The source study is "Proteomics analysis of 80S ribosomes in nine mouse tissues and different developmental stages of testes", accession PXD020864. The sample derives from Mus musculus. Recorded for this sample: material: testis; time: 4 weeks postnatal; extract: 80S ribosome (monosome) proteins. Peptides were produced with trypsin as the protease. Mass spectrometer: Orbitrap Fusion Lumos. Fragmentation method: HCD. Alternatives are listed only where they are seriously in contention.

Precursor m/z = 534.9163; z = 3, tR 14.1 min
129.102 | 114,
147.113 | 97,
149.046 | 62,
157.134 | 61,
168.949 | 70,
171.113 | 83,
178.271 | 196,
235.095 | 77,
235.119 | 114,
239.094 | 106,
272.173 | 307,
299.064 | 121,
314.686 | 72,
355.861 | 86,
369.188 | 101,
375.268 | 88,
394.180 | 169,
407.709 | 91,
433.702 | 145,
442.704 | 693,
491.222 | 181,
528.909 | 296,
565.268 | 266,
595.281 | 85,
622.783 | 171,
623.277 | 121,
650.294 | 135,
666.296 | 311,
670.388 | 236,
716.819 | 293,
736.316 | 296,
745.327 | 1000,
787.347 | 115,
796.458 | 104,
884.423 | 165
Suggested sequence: LGTSDGEEERQEPR
Confidence: highly likely, 90%
PTMs: none
Chemical formula: C63H103N21O28
Explained intensity: 47%
Protein: tRNA methyltransferase 10 homolog A (Trmt10a, Q8C1Z8)
Protein's organism: Mus musculus
Annotated peaks: b2 (171.113) | y2 (272.173) | y6 2+ (407.709) | precursor-H2O 3+ (528.909) | y9 2+ (565.268) | y10 2+ (622.783) | b12 2+ (666.296) | y12 2+ (716.819) | y13-H2O 2+ (736.316) | y13 2+ (745.327)